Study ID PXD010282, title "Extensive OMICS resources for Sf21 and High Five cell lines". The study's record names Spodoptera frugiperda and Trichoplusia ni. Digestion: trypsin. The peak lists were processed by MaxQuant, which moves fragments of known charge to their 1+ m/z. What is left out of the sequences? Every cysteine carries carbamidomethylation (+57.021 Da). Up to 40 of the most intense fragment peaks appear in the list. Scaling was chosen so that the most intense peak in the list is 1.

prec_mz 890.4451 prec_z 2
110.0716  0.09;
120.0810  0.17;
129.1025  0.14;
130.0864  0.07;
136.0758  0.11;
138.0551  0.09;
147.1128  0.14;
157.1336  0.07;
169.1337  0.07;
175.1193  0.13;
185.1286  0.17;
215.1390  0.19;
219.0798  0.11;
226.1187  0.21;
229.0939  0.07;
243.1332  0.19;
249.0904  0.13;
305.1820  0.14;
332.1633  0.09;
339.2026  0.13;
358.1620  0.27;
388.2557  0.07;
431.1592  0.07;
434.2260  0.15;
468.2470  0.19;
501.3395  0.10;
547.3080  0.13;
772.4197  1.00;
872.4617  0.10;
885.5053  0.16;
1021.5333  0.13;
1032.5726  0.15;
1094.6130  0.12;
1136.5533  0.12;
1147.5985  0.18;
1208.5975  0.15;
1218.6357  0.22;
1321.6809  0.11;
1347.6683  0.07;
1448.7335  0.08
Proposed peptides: {"IAM[Oxidation]TEADFLPQLESAK": "confident, 99%"}
Modifications: oxidation on M3 | Precursor error: -0.2 ppm | Intensity explained: 70% | Cleavages seen: 12 of 15 | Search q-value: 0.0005
Labelled peaks:
147.1128	y1
305.1820	y3
434.2260	y4
547.3080	y5
772.4197	y7
885.5053	y8
1032.5726	y9
1147.5985	y10
1218.6357	y11
1347.6683	y12
1448.7335	y13
185.1286	b2
332.1633	b3
129.1025	y1-H2O
130.0864	y1-NH3
157.1336	a2
215.1390	LE-CO internal
219.0798	AM[Oxidation] internal
226.1187	PQ internal
243.1332	LE internal
249.0904	M[Oxidation]T internal
339.2026	LPQ internal
468.2470	PQLE internal
120.0810	F immonium